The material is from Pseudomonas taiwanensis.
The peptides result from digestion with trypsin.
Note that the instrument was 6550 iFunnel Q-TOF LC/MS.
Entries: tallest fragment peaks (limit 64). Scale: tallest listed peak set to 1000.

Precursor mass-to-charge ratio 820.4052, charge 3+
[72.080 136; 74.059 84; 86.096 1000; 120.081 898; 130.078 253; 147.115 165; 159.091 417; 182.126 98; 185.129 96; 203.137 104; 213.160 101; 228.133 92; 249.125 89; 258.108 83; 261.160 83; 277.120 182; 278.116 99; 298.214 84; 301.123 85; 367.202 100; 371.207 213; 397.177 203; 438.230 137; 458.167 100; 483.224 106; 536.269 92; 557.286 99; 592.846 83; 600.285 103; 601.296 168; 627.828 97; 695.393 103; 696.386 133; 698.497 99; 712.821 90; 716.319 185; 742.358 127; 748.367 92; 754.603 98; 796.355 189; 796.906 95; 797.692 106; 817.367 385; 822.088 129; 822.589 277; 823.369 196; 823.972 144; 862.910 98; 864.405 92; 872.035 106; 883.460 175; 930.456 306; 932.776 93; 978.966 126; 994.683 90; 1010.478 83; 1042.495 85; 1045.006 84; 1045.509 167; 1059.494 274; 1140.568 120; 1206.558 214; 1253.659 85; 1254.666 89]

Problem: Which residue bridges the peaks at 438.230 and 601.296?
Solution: The gap amounts to 163.066; the matching residue is tyrosine (Y) at residue mass 163.063.

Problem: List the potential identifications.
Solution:
1. ALWPQVTTENLFELTDYAGYK (confidence 99%)

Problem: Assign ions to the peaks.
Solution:
V immonium 72.080
y1^2 74.059
L/I immonium 86.096
F immonium 120.081
y1 147.115
W immonium 159.091
b2 185.129
int. QV 228.133
int. FE-CO 249.125
int. LF 261.160
int. FE 277.120
y3 367.202
b3 371.207
y4 438.230
y5 601.296
b6 695.393
y6 716.319
y7 817.367
y8 930.456
y18^2 1045.006
y18^2 iso1 1045.509
y9 1059.494
b10 1140.568
y10 1206.558
b11 1253.659
b11 iso1 1254.666

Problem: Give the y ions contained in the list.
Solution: y1, y3, y4, y5, y6, y7, y8, y9, y10 and y18.

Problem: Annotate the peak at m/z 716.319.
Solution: m/z 716.319 represents y6, namely the last 6 residues (DYAGYK), charge 1+.

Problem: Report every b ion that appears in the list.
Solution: b2, b3, b6, b10 and b11.

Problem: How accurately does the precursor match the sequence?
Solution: The computed m/z is 820.4092; the error is therefore -4.8 ppm.